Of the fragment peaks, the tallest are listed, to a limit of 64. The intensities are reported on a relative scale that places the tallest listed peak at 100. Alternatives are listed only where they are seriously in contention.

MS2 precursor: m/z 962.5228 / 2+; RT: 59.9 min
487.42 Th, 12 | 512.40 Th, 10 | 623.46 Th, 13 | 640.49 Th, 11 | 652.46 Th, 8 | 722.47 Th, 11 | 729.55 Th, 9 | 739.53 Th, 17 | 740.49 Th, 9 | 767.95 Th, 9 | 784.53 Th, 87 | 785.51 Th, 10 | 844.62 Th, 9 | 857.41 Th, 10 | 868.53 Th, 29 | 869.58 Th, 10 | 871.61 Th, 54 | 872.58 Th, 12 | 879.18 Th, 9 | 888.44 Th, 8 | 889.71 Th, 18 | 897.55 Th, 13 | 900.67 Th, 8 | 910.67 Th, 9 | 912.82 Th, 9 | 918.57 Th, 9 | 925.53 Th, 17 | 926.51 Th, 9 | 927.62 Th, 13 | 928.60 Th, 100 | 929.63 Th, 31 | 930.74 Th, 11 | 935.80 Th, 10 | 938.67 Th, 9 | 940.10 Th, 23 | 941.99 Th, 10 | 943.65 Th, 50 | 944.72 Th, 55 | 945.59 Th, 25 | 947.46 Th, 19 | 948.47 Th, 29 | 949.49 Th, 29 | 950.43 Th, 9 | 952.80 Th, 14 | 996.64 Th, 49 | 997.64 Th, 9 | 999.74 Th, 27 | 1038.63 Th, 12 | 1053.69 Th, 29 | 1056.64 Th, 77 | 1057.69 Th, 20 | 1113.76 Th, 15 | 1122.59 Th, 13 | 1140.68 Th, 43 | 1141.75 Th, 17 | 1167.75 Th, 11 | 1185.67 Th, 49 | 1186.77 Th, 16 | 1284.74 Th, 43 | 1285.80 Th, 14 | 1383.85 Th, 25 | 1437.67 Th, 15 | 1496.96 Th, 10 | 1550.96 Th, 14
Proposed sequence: QADIIVVEGAGSPAEINLK, probability 98%
Precursor error: -0.1 ppm; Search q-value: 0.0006; Precursor neutral mass: 1923.031 Da; Residues the ladder does not order: Q1-I4, P13-E15, N17-K19
Peak annotations:
487.42 → y4
623.46 → b6-NH3
640.49 → b6
722.47 → b7-NH3
739.53 → b7
740.49 → b7 isotope
784.53 → y7
785.51 → y7 isotope
868.53 → b8
869.58 → b8 isotope
871.61 → y8
872.58 → y8 isotope
897.55 → a9
925.53 → b9
926.51 → b9 isotope
928.60 → y9
929.63 → y9 isotope
996.64 → b10
997.64 → b10 isotope
999.74 → y10
1038.63 → y11-H2O
1053.69 → b11
1056.64 → y11
1057.69 → y11 isotope
1122.59 → b12-H2O
1140.68 → b12
1141.75 → b12 isotope
1185.67 → y12
1186.77 → y12 isotope
1284.74 → y13
1285.80 → y13 isotope
1383.85 → y14
1437.67 → b15
1496.96 → y15
1550.96 → b16

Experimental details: Sample details: medium: YCFA medium. Digestion of the proteins employed trypsin. Method used for fragmentation: CID. The fragment scans are low resolution (about ±0.5 m/z).